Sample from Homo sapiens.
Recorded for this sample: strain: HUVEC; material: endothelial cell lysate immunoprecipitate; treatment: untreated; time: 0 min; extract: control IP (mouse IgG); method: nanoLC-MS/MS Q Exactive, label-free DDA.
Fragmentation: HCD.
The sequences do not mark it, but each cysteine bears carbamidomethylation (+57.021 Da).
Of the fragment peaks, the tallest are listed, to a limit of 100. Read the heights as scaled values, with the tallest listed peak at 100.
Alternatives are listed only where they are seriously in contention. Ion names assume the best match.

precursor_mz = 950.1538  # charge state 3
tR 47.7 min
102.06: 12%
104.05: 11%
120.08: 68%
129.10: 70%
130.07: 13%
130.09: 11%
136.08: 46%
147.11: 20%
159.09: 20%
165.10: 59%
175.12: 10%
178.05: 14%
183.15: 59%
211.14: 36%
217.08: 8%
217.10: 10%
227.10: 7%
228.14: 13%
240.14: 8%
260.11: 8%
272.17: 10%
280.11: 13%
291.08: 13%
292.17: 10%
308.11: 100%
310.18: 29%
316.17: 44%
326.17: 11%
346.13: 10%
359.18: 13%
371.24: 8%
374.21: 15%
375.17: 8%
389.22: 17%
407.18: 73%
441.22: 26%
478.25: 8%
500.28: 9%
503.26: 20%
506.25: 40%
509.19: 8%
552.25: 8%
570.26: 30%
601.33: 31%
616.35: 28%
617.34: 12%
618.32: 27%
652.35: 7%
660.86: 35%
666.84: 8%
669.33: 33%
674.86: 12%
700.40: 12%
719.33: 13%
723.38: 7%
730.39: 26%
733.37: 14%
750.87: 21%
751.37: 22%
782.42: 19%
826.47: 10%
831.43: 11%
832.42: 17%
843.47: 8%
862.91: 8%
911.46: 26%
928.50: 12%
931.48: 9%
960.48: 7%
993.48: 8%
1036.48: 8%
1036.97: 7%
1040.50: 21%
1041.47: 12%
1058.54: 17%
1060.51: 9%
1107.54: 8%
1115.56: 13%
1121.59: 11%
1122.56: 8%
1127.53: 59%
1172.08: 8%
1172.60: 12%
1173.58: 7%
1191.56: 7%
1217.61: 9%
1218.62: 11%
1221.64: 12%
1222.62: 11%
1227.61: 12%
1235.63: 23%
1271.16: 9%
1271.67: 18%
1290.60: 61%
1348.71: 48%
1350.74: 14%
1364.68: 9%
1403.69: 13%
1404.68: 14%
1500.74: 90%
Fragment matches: 147.11 y1, 310.18 y2, 441.22 y3, 570.26 y4, 669.33 y5, 782.42 y6, 911.46 y7, 1040.50 y8, 1127.53 y9, 1290.60 y10, 1403.69 y11, 1500.74 y12, 750.87 y12^2, 1058.54 y17^2, 1115.56 y18^2, 1221.64 y20^2, 1271.16 y21^2, 308.11 b2, 407.18 b3, 506.25 b4, 733.37 b6, 993.48 b8, 1121.59 b9, 1235.63 b10, 618.32 b10^2, 1348.71 b11, 674.86 b11^2, 723.38 b12^2, 129.10 y1-H2O, 130.09 y1-NH3, 292.17 y2-H2O, 552.25 y4-H2O, 1217.61 b10-H2O, 280.11 a2, 478.25 a4, 183.15 internal-LP-CO, 211.14 internal-LP, 217.08 internal-SE, 228.14 internal-IN, 260.11 internal-CV, 346.13 internal-SEE, 359.18 internal-CVV, 374.21 internal-PIY, 375.17 internal-NPY, 389.22 internal-PYK, 503.26 internal-NPYK, 509.19 internal-YSEE, 616.35 internal-PYKNL, 102.06 imm(E), 104.05 imm(M), 120.08 imm(F), 136.08 imm(Y), 751.37 y12^2 M+1, 1218.62 b10-H2O M+1, 1271.67 y21^2 M+1, 1404.68 y11 M+1
Proposed peptide: FCVVINPYKNLPIYSEEIVEMYK
Chance of being right: 0.99
Chemical formula: C133H202N28O37S2
Theoretical neutral mass: 2847.4227 Da
Precursor mass error: +5.9 ppm
Intensity explained: 71%
Cleavages seen: 20 of 22
Taxon: Homo sapiens
Observed mass: 2847.440 Da